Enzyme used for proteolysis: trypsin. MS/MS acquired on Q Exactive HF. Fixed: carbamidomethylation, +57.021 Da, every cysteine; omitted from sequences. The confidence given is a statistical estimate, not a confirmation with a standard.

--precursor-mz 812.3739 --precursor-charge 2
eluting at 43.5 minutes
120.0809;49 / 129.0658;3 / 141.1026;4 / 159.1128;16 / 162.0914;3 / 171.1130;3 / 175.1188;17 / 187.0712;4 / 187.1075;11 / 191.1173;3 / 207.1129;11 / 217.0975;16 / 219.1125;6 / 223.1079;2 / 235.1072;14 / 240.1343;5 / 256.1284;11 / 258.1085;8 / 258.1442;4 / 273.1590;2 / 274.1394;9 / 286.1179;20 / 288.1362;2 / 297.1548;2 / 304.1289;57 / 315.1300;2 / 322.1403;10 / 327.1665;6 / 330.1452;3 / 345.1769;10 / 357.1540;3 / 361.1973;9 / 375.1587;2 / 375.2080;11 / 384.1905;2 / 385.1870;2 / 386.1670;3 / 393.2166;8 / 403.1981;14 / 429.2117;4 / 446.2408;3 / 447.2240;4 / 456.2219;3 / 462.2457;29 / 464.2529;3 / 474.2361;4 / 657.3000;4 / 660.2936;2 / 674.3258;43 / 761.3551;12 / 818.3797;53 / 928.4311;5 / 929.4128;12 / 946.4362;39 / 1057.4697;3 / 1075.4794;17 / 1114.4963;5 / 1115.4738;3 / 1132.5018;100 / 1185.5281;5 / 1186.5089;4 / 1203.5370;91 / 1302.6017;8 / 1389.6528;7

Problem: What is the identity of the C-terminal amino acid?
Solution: Arginine, i.e. R.

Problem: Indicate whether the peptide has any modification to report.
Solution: No modification to report.

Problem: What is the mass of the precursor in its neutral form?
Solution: The neutral mass is 1622.733 Da, from (m/z − 1.00728) × 2.

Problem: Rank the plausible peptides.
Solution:
1. FSSVAGEQGSPDTWR [confident]

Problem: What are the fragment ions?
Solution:
120.0809  imm(F)
129.0658  internal AG
159.1128  internal SV-28
171.1130  internal VA
175.1188  y1
187.0712  internal GE
187.1075  internal SV
207.1129  a2
217.0975  b2-18
235.1072  b2
240.1343  internal SVA-18
256.1284  internal SSV-18
258.1085  internal EQ
258.1442  internal SVA
274.1394  internal SSV
288.1362  internal TW
304.1289  b3-18
315.1300  internal GEQ
322.1403  b3
345.1769  internal SSVA
361.1973  y2
386.1670  internal AGEQ
403.1981  b4-18
462.2457  y3
474.2361  b5-18
657.3000  y5-17
660.2936  b7-18
674.3258  y5
761.3551  y6
818.3797  y7
928.4311  y8-18
929.4128  y8-17
946.4362  y8
1057.4697  y9-18
1075.4794  y9
1114.4963  y10-18
1115.4738  y10-17
1132.5018  y10
1185.5281  y11-18
1186.5089  y11-17
1203.5370  y11
1302.6017  y12